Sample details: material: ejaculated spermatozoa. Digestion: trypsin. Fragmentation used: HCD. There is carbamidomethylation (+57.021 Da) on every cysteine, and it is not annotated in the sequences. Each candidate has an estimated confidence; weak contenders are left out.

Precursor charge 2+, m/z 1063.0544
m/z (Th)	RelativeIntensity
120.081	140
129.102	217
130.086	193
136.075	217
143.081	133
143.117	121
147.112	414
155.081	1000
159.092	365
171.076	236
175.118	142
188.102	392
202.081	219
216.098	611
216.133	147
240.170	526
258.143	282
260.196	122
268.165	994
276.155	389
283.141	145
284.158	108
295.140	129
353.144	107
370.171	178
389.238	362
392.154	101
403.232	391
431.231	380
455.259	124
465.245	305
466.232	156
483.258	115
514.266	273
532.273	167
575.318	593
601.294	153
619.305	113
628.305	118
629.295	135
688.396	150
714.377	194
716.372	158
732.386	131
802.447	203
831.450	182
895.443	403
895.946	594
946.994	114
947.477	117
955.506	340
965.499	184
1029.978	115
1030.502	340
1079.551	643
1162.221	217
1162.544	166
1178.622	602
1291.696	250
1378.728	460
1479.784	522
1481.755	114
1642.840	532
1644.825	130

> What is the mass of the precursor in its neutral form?
First m/z − 1.00728, then × 2: 2124.094 Da.

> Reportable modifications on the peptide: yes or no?
No modification to report.

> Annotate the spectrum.
m/z 147.112: y1
m/z 276.155: y2
m/z 389.238: y3
m/z 575.318: y4
m/z 688.396: y5
m/z 802.447: y6
m/z 965.499: y7
m/z 1079.551: y8
m/z 1178.622: y9
m/z 1291.696: y10
m/z 1378.728: y11
m/z 1479.784: y12
m/z 1642.840: y13
m/z 955.506: y16 2+
m/z 216.098: b2
m/z 370.171: b4
m/z 483.258: b5
m/z 947.477: b9
m/z 129.102: y1-H2O
m/z 130.086: y1-NH3
m/z 258.143: y2-H2O
m/z 946.994: y16-NH3 2+
m/z 295.140: b3-H2O
m/z 353.144: b4-NH3
m/z 465.245: b5-H2O
m/z 466.232: b5-NH3
m/z 628.305: b6-H2O
m/z 629.295: b6-NH3
m/z 188.102: a2
m/z 455.259: a5
m/z 155.081: int. PG
m/z 268.165: int. PGI
m/z 392.154: int. NYN
m/z 431.231: int. PGIY
m/z 532.273: int. PGIYT
m/z 619.305: int. PGIYTS
m/z 136.075: imm(Y)
m/z 159.092: imm(W)

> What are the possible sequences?
NTPGIYTSLVNYNLWIEK
Probability correct: 0.99

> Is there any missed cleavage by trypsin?
Zero missed sites.

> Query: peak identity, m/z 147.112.
m/z 147.112 corresponds to y1, i.e. the last residue (K), charge 1+.

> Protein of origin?
Serine protease 55 (PRSS55, Q6UWB4), residues 280 to 297.